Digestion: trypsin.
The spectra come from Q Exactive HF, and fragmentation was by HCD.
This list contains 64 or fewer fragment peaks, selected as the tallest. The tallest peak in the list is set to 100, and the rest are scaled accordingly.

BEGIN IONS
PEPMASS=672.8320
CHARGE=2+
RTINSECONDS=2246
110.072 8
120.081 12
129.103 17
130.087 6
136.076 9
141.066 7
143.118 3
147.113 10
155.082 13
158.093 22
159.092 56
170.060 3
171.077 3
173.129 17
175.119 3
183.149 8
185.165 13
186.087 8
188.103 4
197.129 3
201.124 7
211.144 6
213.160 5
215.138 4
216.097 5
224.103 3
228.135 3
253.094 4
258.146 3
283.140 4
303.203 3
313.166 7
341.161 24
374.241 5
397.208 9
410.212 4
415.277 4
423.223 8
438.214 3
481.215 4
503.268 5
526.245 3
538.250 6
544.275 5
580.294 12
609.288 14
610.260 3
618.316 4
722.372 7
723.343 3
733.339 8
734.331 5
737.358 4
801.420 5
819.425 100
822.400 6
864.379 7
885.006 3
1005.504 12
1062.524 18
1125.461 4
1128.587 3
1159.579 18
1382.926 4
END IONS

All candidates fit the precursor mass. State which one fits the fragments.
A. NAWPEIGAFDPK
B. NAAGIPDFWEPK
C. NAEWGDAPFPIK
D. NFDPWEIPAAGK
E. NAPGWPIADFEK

NAPGWPIADFEK, choice E. How many b and y ions match? 4 for A, 4 for B, 4 for C, 1 for D and 14 for E.

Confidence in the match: 0.99
Assigned peaks:
147.113 y1
423.223 y3
538.250 y4
609.288 y5
722.372 y6
819.425 y7
410.212 y7++
1005.504 y8
1062.524 y9
1159.579 y10
580.294 y10++
186.087 b2
283.140 b3
526.245 b5
129.103 y1-H2O
130.087 y1-NH3
258.146 y2-H2O
801.420 y7-H2O
158.093 a2
155.082 internal PG
183.149 internal PI-CO
211.144 internal PI
341.161 internal PGW
397.208 internal PIAD
438.214 internal PGWP
544.275 internal PIADF
120.081 imm(F)
159.092 imm(W)